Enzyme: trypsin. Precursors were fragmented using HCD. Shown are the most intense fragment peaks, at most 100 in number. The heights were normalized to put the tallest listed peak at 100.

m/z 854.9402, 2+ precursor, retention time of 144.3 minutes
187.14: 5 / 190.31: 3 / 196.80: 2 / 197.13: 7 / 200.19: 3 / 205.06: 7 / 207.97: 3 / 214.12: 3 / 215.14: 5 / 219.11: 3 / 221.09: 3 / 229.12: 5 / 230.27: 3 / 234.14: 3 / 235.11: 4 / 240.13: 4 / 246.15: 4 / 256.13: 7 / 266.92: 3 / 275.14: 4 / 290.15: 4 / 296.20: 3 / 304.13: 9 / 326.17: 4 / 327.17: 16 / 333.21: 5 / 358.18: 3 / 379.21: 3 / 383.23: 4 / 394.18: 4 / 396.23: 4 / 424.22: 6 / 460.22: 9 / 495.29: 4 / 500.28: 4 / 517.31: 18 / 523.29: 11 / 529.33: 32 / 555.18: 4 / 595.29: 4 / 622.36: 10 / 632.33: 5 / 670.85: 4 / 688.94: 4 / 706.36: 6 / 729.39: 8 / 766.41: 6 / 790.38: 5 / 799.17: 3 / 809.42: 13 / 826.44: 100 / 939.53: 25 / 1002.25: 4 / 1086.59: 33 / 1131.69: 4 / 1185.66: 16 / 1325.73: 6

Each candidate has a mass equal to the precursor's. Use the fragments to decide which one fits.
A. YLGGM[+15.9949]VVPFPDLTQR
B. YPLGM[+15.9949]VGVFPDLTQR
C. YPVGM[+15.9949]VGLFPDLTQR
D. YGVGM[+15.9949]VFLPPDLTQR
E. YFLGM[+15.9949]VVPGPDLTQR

Candidate D: YGVGM[+15.9949]VFLPPDLTQR. Number of matched b and y ions: 3 for A, 3 for B, 3 for C, 8 for D and 4 for E.

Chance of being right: 99%
Ion assignments:
826.44	y7
1086.59	y9
939.53	y8
517.31	y4
1185.66	y10
809.42	y7-NH3
304.13	int VGM[+15.9949]
460.22	b5-CH4SO
729.39	y6
205.06	int GM[+15.9949]
197.13	int LT-H2O
706.36	b7-CH4SO
1325.73	y12-CH4SO
215.14	int LT
632.33	y5
187.14	int LT-CO
229.12	int DL
394.18	int M[+15.9949]VF
326.17	int PDL
500.28	y4-NH3
221.09	b2
214.12	int GVG